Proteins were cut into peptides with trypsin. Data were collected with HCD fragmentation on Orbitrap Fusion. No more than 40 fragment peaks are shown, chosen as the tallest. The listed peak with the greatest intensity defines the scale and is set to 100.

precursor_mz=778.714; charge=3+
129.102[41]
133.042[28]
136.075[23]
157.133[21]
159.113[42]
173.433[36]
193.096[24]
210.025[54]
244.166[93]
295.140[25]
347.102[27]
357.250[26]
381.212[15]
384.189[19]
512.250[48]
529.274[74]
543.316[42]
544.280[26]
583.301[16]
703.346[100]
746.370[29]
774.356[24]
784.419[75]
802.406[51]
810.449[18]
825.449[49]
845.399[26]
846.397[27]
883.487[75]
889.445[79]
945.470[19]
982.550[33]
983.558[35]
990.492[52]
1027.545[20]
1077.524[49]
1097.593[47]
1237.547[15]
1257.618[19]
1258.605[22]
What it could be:
#1 LKLDQADVVDC(+57.02)STSVC(+57.02)GELPK - near certain, 99%
Mods: carbamidomethylation on C11 and carbamidomethylation on C16; Matched intensity: 57%; Backbone bonds with an ion: 12 of 20; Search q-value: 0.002; Cleavage: one end was not made by the enzyme; Stretches of unproven order: L1-D7, G17-E18, P20-K21
Fragment ions: 703.346 -> y6, 244.166 -> y2, 889.445 -> y8, 883.487 -> b8, 784.419 -> b7, 990.492 -> y9, 802.406 -> y7, 1077.524 -> y10, 1097.593 -> b10, 543.316 -> y5, 129.102 -> y1-H2O, 983.558 -> b9 iso1, 982.550 -> b9, 133.042 -> imm. C(cam), 347.102 -> int(C(+57.02)GE), 357.250 -> y3, 1257.618 -> b11, 1237.547 -> y11